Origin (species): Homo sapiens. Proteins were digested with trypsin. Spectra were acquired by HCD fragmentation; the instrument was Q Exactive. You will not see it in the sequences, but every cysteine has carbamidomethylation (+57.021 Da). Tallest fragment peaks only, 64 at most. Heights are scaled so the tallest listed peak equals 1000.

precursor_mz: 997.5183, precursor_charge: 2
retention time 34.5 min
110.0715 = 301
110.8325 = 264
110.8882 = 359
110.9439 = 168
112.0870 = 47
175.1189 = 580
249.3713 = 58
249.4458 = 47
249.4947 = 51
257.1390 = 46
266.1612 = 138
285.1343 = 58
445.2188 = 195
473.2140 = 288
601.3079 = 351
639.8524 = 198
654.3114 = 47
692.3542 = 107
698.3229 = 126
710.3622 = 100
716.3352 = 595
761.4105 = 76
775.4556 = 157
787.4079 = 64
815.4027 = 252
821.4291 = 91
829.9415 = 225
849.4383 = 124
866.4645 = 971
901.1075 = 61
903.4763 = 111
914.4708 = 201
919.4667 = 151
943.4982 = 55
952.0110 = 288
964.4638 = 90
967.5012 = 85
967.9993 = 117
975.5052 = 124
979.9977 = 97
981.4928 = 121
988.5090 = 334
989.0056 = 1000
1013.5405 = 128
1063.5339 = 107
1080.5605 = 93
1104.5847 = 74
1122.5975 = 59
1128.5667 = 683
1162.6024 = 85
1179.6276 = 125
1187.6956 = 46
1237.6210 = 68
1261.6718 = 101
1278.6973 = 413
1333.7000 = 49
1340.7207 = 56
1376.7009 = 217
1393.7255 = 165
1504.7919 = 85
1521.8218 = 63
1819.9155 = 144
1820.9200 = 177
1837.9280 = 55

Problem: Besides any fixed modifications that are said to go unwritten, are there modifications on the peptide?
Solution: No, none to report.

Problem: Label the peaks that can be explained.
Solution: y1 (175.1189); y4 (654.3114); y6 (866.4645); y7 (981.4928); y8 (1080.5605); y9 (1179.6276); y10 (1278.6973); y10²⁺ (639.8524); y11 (1393.7255); y12 (1521.8218); y12²⁺ (761.4105); y13²⁺ (829.9415); y14²⁺ (903.4763); b4 (473.2140); b5 (601.3079); b6 (716.3352); b7 (815.4027); b8 (914.4708); b9 (1013.5405); b10 (1128.5667); b12 (1340.7207); b15 (1819.9155); y6-NH3 (849.4383); y7-NH3 (964.4638); y8-NH3 (1063.5339); y9-NH3 (1162.6024); y10-NH3 (1261.6718); y11-NH3 (1376.7009); y12-NH3 (1504.7919); y13-NH3²⁺ (821.4291); b6-H2O (698.3229); a4 (445.2188); a7 (787.4079); p-H2O²⁺ (988.5090); p-NH3²⁺ (989.0056); int(FH-CO) (257.1390); int(HK) (266.1612); int(FH) (285.1343); imm(H) (110.0715); imm(R-NH3) (112.0870); b15 13C (1820.9200)

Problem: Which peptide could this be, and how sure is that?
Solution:
1) STFHKDVVVDLVCYRR, confident

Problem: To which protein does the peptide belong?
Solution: 2-oxoglutarate dehydrogenase complex component E1 (OGDH, Q02218), residues 495 to 510.